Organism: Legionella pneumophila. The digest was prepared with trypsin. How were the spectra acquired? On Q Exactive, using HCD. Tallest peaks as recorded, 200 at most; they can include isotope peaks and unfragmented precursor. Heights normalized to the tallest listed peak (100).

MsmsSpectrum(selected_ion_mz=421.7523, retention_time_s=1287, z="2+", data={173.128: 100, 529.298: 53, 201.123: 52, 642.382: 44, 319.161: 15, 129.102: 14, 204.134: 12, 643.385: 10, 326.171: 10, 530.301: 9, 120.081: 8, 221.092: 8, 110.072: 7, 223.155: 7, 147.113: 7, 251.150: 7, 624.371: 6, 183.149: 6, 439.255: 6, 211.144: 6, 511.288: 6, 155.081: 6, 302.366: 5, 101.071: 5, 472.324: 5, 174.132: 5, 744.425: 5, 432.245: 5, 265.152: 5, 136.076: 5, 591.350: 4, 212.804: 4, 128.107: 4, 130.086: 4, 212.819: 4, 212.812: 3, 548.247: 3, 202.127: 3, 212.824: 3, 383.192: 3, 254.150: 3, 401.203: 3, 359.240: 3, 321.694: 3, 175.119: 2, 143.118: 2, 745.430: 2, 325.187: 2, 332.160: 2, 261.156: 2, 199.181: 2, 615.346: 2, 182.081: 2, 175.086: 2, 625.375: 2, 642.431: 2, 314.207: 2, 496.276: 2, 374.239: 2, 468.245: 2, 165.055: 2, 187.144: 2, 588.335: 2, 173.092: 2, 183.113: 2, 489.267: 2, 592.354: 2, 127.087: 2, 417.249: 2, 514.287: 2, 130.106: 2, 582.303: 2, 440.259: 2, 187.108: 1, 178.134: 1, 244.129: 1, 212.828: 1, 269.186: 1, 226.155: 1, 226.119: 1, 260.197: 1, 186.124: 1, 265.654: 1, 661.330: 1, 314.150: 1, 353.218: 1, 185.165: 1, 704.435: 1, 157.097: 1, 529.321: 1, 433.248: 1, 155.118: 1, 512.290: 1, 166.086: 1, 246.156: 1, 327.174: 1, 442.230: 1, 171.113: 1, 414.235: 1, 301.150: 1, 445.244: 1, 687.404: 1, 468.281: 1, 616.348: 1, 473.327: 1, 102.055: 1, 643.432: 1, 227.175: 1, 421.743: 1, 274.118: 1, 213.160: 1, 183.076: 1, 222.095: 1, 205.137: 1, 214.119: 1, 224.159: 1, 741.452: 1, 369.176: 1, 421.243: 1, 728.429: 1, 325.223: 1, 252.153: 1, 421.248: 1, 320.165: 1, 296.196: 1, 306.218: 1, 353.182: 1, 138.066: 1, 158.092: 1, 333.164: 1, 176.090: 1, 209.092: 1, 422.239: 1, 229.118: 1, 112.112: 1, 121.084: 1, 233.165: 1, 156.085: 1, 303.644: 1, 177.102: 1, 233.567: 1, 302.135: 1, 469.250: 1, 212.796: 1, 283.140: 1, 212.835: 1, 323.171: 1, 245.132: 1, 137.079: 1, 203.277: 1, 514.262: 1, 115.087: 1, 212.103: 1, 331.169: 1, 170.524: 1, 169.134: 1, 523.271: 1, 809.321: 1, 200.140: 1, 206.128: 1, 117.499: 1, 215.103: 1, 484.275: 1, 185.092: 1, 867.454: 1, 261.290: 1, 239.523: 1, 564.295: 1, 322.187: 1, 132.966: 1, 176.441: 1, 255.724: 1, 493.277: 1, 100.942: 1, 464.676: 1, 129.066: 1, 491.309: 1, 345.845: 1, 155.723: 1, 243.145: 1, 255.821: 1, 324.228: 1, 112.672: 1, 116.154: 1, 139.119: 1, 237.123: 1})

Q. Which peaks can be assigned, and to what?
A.
mz,ion
129.102,y1-H2O+
130.086,y1-NH3+
130.106,y1-H2O+ 13C
147.113,y1+
173.128,a2+
174.132,a2+ 13C
183.113,b2-H2O+
183.149,LP-CO internal
185.165,VL-CO internal
186.124,y2-H2O+
187.108,y2-NH3+
201.123,b2+
202.127,b2+ 13C
204.134,y2+
205.137,y2+ 13C
211.144,LP internal
213.160,VL internal
229.118,LD internal
265.152,y5++
265.654,y5++ 13C
296.196,b3-H2O+
301.150,y3-H2O+
302.135,y3-NH3+
314.207,b3+
319.161,y3+
320.165,y3+ 13C
321.694,y6++
324.228,LPL internal
326.171,PLD internal
327.174,PLD internal 13C
383.192,PLDG internal
414.235,y4-H2O+
432.245,y4+
433.248,y4+ 13C
439.255,LPLD internal
440.259,LPLD internal 13C
511.288,y5-H2O+
512.290,y5-H2O+ 13C
529.298,y5+
530.301,y5+ 13C
624.371,y6-H2O+
625.375,y6-H2O+ 13C
642.382,y6+
643.385,y6+ 13C
741.452,y7+

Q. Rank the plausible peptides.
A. TVLPLDGK
Confidence: very strong, 99%
Next best: n/a

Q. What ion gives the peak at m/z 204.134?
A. The ion y2+ gives the peak at m/z 204.134; it corresponds to the last 2 residues (GK), charge 1+.

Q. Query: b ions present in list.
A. b2 and b3.